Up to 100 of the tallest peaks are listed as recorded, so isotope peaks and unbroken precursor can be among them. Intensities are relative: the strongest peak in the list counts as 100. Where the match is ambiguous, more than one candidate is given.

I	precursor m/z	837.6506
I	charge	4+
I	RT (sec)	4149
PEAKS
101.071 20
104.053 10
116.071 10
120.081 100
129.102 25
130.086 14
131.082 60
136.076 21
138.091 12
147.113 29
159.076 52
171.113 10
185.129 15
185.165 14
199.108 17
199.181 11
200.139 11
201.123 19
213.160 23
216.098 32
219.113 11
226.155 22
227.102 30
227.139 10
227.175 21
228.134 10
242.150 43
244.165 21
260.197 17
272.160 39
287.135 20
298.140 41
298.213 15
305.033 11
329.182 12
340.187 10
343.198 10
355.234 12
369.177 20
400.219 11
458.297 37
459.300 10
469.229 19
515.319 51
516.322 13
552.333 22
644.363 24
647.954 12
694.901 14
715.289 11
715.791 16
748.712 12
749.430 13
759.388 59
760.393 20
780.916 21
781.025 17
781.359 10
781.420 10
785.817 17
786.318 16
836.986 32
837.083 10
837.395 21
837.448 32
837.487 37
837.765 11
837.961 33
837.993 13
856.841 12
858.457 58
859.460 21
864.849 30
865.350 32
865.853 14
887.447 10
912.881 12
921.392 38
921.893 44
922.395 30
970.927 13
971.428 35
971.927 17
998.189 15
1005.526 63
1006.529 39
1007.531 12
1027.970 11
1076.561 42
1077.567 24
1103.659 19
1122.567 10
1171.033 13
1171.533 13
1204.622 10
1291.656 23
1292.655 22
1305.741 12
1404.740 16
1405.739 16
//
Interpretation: SAIANAEHNYEMDANNLVVSQAFVDEGPTLK
Probability: 99%
Competing matches: none
Mods: none
Elemental formula: C144H223N39O51S
Mass error: -1.3 ppm
Matched intensity: 60%
Taxon: Bacillus subtilis
Neutral mass: 3346.573 Da
Explained peaks: imm. Q at 101.071, imm. M at 104.053, imm. F at 120.081, y1-H2O at 129.102, y1-NH3 at 130.086, a2 at 131.082, imm. Y at 136.076, y1 at 147.113, b2 at 159.076, PT-CO internal at 171.113, AI internal at 185.129, LV-CO internal at 185.165, PT internal at 199.108, NL-CO internal at 200.139, LV internal at 213.160, SQ internal at 216.098, AF internal at 219.113, NL internal at 228.134, a3 at 244.165, y2 at 260.197, b3 at 272.160, SQA internal at 287.135, b4 at 343.198, y4 at 458.297, y4+i at 459.300, y5 at 515.319, y5+i at 516.322, y6 at 644.363, b13-NH3²⁺ at 715.289, b13-NH3²⁺+i at 715.791, y7 at 759.388, y7+i at 760.393, y8 at 858.457, y8+i at 859.460, b16-NH3²⁺ at 864.849, b16-NH3²⁺+i at 865.350, b16-NH3²⁺+2i at 865.853, b17-NH3²⁺ at 921.392, b17-NH3²⁺+i at 921.893, b17-NH3²⁺+2i at 922.395, b18-NH3²⁺ at 970.927, y9 at 1005.526, y9+i at 1006.529, y9+2i at 1007.531, y10 at 1076.561, y10+i at 1077.567, y11 at 1204.622, y12 at 1291.656, y12+i at 1292.655

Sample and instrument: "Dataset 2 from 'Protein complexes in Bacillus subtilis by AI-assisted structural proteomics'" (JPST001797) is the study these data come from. The biological material was derived from Bacillus subtilis subsp. subtilis str. 168. Sample details: strain: 168; material: cell debris (insoluble fraction); treatment: in-cell crosslinking with DSSO; fraction: SCX 2, SEC 6. Enzyme used for proteolysis: trypsin. Mass spectrometer: Q Exactive HF.